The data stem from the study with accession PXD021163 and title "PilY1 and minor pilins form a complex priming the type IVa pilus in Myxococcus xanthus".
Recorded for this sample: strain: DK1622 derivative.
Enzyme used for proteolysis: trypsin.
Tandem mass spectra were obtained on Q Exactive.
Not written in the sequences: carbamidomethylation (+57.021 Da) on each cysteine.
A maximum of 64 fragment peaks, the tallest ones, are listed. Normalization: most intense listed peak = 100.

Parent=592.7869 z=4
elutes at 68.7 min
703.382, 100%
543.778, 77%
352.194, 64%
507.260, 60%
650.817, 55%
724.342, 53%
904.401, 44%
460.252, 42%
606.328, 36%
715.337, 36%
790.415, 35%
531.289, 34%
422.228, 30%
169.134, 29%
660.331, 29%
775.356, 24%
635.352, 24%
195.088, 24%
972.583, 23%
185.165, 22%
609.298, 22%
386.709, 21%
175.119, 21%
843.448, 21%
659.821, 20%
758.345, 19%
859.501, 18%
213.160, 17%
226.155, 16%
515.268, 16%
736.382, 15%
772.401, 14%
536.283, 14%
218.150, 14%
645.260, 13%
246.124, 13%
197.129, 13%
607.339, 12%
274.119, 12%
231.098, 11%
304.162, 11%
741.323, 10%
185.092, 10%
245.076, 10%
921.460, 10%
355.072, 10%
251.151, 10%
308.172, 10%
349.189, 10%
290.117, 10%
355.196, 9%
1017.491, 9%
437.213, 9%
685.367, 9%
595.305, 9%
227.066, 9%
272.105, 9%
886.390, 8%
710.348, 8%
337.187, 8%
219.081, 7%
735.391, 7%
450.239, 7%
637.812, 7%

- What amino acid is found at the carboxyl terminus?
  Lysine, i.e. K.

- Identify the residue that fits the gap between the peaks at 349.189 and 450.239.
  The difference is 101.050, which corresponds to threonine (T), residue mass 101.048.

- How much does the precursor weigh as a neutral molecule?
  The calculation (m/z − 1.00728) × 4 returns 2367.118 Da.

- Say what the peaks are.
  218.150: y2 | 349.189: y3 | 450.239: y4 | 507.260: y5 | 606.328: y6 | 703.382: y7 | 352.194: y7^2 | 790.415: y8 | 921.460: y9 | 195.088: b2 | 308.172: b3 | 437.213: b4 | 536.283: b5 | 635.352: b6 | 386.709: b7^2 | 843.448: b8 | 422.228: b8^2 | 515.268: b9^2 | 543.778: b10^2 | 609.298: b11^2 | 659.821: b12^2 | 724.342: b13^2 | 685.367: y7-H2O | 650.817: b12-H2O^2 | 715.337: b13-H2O^2 | 169.134: internal PV-CO | 185.092: internal SP | 197.129: internal PV | 219.081: internal MS | 231.098: internal TE | 272.105: internal GMT-H2O | 290.117: internal GMT | 355.196: internal PVGT

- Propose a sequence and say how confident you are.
  HGLEVVHAWGMTEMSPVGTMAK, very high, 99%
Apparently also in the isolation window: SWEQNLIEDEAGVER (3+), giving 175.119: y1 | 274.119: b2 | 304.162: y2 | 460.252: y4 | 531.289: y5 | 645.260: b5 | 660.331: y6 | 758.345: b6 | 775.356: y7 | 904.401: y8 | 1017.491: y9